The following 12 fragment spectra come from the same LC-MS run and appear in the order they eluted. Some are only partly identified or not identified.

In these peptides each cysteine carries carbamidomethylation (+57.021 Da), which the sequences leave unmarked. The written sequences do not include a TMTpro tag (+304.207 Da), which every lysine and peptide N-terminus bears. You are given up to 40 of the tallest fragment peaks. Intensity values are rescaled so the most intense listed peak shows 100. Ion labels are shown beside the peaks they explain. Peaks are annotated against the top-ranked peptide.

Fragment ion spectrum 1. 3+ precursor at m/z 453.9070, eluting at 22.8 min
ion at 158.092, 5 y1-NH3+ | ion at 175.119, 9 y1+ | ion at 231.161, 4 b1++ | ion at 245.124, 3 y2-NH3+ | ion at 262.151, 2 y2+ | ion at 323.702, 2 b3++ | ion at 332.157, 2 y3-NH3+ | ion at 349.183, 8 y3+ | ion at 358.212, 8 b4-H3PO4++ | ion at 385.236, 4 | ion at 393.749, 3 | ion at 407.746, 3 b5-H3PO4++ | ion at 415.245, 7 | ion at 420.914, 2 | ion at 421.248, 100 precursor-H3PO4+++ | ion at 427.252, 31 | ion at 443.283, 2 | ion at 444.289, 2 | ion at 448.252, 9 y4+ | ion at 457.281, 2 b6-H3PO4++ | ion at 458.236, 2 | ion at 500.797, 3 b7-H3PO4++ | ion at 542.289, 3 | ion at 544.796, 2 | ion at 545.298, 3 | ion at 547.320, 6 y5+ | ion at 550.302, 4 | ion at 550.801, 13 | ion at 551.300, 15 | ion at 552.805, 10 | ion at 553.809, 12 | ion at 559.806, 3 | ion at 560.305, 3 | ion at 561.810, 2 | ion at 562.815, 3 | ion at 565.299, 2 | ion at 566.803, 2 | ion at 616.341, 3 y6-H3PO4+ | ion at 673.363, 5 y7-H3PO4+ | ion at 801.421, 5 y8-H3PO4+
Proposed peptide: RQGS(ph)VVSSR [very high, 99%]
Precursor error: -0.0 ppm; Backbone bonds with an ion: 7 of 8

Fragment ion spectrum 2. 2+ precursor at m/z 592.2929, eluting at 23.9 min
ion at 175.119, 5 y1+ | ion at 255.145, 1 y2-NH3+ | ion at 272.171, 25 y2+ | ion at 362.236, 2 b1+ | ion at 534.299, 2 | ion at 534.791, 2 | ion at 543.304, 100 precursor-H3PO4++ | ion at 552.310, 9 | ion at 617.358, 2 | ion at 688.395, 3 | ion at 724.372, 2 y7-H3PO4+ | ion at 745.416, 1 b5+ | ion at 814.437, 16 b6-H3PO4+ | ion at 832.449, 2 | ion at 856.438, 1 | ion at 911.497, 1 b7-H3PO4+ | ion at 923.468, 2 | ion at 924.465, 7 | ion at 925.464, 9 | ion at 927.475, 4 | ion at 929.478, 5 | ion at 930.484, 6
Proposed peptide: GPQASS(ph)PR [very high, 99%]
Precursor error: -0.5 ppm; Backbone bonds with an ion: 4 of 7

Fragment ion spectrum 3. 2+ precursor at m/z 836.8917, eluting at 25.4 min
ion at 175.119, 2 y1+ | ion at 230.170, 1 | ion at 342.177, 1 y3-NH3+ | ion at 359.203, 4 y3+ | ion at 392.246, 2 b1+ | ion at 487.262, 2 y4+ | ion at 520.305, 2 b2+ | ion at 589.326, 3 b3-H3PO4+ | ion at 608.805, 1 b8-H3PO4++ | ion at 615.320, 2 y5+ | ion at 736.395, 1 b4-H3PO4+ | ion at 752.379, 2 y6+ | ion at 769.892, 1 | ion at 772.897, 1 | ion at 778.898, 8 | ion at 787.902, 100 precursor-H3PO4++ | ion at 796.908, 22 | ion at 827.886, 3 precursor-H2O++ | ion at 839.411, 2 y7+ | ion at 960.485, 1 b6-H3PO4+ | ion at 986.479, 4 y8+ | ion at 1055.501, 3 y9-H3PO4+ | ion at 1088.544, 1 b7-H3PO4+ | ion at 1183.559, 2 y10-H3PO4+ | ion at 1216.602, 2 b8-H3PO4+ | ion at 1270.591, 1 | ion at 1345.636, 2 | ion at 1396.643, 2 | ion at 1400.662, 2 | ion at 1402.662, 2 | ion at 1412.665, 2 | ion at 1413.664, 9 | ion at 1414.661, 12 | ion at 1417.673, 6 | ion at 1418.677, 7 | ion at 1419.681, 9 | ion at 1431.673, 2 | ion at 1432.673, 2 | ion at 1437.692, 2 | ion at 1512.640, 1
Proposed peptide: SQS(ph)FSHQQPSR [very high, 99%]
Precursor error: -0.1 ppm; Backbone bonds with an ion: 9 of 10

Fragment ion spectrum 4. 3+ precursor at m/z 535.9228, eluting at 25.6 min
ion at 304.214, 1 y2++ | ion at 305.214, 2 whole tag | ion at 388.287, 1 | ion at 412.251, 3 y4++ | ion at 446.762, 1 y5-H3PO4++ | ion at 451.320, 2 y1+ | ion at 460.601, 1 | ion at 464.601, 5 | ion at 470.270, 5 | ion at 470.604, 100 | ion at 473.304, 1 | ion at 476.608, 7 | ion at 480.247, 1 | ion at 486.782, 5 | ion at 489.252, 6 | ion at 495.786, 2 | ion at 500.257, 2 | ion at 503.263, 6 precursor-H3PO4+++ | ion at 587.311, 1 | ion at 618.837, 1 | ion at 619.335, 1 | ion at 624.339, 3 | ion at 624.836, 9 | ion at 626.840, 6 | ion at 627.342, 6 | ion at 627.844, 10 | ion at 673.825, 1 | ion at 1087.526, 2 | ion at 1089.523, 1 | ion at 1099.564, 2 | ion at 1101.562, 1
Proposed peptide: S(ph)GSS(ph)SERK [low, 45%]; or SGS(ph)S(ph)SERK [very low, 35%]
The site of the modification is ambiguous.

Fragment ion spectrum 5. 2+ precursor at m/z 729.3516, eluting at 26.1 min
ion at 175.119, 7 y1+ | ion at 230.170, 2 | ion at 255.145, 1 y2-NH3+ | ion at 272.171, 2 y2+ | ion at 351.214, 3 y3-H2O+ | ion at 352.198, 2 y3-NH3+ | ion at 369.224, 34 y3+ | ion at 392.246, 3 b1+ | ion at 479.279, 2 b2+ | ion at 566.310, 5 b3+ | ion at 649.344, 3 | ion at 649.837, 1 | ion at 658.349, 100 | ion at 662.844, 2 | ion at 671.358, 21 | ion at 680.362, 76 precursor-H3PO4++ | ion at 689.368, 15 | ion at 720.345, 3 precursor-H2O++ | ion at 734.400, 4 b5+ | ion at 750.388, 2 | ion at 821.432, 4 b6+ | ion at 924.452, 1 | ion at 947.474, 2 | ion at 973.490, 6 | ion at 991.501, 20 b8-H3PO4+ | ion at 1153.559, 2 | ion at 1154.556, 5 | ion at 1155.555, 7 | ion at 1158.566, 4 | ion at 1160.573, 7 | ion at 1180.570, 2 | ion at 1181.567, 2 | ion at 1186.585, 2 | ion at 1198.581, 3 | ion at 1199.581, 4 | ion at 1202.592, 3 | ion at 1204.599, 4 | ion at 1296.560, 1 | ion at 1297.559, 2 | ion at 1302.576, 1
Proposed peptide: SSSPASTS(ph)PPR [high, 95%]; or SSSPAST(ph)SPPR [very low, 5%]
The site of the modification is ambiguous.
Precursor error: +0.2 ppm; Backbone bonds with an ion: 8 of 10

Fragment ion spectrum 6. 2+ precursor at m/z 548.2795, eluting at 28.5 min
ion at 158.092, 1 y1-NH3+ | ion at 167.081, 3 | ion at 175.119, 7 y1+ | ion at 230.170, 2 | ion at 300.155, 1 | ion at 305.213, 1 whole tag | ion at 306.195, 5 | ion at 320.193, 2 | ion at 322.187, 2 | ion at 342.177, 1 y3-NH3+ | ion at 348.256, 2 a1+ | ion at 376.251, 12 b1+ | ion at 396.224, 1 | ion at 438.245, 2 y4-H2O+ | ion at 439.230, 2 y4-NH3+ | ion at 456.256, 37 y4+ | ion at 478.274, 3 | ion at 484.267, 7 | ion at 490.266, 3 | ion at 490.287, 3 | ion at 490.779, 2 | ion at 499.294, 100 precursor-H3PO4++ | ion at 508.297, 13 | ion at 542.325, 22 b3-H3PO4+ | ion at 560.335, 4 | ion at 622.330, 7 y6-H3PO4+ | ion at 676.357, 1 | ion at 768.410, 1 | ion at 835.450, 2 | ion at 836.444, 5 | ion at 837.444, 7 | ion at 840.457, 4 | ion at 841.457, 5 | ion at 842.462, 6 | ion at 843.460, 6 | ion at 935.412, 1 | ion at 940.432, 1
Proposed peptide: APS(ph)PPSR [high, 95%]
Precursor error: -0.2 ppm; Backbone bonds with an ion: 3 of 6

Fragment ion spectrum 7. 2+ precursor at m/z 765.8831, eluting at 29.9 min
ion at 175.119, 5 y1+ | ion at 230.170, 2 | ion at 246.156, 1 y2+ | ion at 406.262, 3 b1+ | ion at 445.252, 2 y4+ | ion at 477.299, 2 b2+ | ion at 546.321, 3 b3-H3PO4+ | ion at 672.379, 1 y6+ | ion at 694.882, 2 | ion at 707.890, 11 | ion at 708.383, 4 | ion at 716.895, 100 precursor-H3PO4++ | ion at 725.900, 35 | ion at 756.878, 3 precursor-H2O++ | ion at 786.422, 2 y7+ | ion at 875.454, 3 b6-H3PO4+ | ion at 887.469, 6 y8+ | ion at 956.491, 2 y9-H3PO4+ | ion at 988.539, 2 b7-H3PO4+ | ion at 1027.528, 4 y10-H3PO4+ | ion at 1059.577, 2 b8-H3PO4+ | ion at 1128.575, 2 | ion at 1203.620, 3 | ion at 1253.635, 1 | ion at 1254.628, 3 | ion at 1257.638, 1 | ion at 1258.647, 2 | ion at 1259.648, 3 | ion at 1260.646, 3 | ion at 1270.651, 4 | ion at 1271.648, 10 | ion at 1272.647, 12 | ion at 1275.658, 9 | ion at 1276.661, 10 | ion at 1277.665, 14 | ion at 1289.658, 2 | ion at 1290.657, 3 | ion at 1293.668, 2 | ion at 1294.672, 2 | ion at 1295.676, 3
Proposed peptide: TAS(ph)TNNIAQAR [very high, 99%]
Precursor error: -0.5 ppm; Backbone bonds with an ion: 8 of 10

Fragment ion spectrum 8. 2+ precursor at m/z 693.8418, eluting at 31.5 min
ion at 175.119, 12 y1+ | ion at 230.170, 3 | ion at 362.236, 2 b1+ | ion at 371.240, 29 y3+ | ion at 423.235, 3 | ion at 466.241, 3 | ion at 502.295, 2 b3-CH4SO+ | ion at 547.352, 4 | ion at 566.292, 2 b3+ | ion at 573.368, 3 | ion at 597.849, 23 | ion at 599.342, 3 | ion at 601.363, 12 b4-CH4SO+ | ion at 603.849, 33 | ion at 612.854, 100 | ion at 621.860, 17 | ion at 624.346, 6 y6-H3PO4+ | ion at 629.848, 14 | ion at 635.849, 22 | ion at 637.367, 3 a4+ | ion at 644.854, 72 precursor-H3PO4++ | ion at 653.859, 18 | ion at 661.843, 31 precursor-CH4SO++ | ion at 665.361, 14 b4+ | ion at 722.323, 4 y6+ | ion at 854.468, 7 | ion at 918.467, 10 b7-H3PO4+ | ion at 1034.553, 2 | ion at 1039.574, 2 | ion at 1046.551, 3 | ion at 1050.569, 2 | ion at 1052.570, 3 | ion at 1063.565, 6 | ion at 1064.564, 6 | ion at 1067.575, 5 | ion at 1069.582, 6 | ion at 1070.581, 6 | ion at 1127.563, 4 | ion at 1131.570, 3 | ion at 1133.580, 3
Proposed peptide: GM(ox)GVPSS(ph)PVR [high, 90%]; or GM(ox)GVPS(ph)SPVR [very low, 5%]
The site of the modification is ambiguous.
Precursor error: -0.6 ppm; Backbone bonds with an ion: 5 of 9

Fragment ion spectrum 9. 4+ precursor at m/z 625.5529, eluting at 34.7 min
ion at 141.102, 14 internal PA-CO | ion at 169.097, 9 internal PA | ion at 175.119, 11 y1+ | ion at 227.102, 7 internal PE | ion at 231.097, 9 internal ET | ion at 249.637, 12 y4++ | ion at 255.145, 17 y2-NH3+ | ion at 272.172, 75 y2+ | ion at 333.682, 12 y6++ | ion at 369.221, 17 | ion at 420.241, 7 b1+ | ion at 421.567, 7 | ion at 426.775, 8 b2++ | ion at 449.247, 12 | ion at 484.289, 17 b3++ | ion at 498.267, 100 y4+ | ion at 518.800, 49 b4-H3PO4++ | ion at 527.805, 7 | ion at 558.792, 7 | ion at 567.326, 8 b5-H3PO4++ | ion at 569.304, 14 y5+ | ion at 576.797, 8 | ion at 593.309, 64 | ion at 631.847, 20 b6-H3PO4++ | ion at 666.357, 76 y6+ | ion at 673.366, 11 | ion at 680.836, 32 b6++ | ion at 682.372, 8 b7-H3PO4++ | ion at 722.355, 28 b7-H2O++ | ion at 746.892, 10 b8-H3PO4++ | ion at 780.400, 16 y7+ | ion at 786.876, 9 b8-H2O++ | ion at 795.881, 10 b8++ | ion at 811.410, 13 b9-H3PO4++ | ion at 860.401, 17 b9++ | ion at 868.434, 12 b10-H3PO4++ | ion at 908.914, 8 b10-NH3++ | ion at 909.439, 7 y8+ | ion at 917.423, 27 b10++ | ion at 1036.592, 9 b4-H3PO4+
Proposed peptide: DKDS(ph)PETEENPAPEPR [very high, 99%]
Precursor error: +0.1 ppm; Backbone bonds with an ion: 11 of 15

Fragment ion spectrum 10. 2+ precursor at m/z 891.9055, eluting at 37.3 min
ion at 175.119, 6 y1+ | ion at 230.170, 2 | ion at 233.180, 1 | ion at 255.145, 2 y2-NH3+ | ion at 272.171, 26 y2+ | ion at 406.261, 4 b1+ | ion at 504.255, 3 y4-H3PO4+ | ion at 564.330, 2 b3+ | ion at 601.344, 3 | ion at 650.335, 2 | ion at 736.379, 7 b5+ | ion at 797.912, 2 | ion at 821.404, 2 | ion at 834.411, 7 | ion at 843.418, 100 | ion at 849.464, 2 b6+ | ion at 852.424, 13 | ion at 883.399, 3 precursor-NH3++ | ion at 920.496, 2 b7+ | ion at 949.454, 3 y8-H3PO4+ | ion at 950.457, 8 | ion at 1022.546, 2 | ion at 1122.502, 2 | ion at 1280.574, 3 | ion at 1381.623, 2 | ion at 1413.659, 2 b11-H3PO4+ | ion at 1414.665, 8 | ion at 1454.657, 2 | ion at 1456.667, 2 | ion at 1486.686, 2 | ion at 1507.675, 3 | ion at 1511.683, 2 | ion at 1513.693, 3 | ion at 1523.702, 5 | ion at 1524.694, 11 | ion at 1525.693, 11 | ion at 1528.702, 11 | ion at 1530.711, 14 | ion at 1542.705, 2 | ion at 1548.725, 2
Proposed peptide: TGTGDIATCYS(ph)PR [very high, 98%]
Precursor error: -0.9 ppm; Backbone bonds with an ion: 7 of 12

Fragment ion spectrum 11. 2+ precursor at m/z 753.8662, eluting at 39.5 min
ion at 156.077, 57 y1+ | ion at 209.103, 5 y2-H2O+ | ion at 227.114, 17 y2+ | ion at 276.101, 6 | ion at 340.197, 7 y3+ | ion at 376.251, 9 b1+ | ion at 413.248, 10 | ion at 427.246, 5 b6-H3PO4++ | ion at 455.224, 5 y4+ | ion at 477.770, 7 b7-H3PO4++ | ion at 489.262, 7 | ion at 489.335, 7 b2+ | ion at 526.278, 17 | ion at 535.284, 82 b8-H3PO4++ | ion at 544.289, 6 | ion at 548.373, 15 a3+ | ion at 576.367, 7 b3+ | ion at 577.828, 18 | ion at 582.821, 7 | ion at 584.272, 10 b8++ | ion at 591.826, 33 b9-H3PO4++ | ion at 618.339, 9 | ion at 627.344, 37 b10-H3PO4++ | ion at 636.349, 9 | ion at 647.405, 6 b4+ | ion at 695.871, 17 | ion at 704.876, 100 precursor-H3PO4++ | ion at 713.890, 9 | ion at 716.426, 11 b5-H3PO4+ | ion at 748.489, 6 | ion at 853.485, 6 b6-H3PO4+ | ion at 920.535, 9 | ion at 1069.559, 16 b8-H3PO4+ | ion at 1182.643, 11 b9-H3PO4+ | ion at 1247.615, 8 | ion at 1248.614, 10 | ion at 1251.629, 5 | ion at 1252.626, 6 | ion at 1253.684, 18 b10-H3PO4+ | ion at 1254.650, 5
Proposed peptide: ALSAS(ph)HTDLAH [high, 95%]; or ALSASHT(ph)DLAH [very low, 5%]
The site of the modification is ambiguous.
Precursor error: -1.4 ppm; Backbone bonds with an ion: 8 of 10

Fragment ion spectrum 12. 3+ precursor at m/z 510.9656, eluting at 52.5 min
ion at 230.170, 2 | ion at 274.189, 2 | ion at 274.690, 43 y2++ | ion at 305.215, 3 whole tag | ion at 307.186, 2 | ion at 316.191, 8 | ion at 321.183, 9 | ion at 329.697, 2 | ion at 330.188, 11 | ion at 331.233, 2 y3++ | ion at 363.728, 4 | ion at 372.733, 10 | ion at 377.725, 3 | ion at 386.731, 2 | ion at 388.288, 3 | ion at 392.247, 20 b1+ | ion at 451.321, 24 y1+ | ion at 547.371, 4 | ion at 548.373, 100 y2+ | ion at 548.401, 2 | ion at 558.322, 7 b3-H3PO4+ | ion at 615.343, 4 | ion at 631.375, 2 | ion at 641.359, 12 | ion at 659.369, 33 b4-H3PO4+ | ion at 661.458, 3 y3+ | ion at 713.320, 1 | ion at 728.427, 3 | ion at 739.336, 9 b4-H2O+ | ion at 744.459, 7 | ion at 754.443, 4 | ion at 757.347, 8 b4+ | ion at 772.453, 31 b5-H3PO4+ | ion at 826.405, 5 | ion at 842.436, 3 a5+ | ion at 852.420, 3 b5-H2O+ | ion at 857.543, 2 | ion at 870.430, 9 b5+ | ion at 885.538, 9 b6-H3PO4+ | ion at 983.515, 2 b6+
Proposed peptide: SPS(ph)TLLPK [high, 90%]
Precursor error: +2.2 ppm; Backbone bonds with an ion: 5 of 7

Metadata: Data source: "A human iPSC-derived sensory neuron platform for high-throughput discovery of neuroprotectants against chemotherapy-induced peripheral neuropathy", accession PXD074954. Sample species: Homo sapiens. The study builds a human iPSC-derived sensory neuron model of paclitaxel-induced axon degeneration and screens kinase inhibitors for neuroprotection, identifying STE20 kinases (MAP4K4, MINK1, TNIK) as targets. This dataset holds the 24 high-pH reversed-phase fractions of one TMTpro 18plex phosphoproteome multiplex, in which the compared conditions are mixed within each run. Sample conditions: run type: fraction series; extract: Fe-NTA phosphopeptide enrichment; fraction: 21. The peptides result from digestion with trypsin. Fragment spectra were generated by HCD and measured on Orbitrap Ascend.